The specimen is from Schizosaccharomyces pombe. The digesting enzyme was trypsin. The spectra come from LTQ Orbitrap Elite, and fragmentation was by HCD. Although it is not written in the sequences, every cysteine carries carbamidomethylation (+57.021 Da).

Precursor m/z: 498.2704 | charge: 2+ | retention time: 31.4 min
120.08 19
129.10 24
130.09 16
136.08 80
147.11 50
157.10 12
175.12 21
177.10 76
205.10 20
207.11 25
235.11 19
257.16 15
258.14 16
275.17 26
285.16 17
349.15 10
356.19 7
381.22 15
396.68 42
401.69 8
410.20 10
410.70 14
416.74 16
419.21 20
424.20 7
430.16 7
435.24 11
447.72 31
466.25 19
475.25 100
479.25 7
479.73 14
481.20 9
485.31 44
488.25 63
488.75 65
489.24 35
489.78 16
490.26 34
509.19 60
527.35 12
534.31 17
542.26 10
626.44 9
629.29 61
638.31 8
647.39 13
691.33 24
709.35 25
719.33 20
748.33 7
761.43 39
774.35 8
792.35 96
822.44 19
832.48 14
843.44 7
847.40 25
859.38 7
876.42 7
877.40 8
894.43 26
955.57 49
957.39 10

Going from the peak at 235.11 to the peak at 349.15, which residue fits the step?
Delta = 114.04; match: asparagine (N) (residue mass 114.04).

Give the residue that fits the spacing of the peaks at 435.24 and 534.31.
It works out to 99.07, which fits valine (V) (residue mass 99.07).

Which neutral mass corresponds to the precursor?
(m/z − 1.00728) × 2 = 994.526 Da.

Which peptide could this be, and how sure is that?
YANIVCKK
Est. probability: 0.99

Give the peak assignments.
* 129.10 = y1-H2O
* 130.09 = y1-NH3
* 136.08 = imm(Y)
* 147.11 = y1
* 207.11 = a2
* 235.11 = b2
* 349.15 = b3
* 381.22 = y6(2+)
* 416.74 = y7(2+)
* 435.24 = y3
* 534.31 = y4
* 647.39 = y5
* 761.43 = y6
* 832.48 = y7

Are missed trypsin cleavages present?
Cleavage was missed after K7, for a total of 1.

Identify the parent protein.
Small ribosomal subunit protein uS13A (rps1801, P0CT66), residues 40 to 47.

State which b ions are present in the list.
b2 and b3.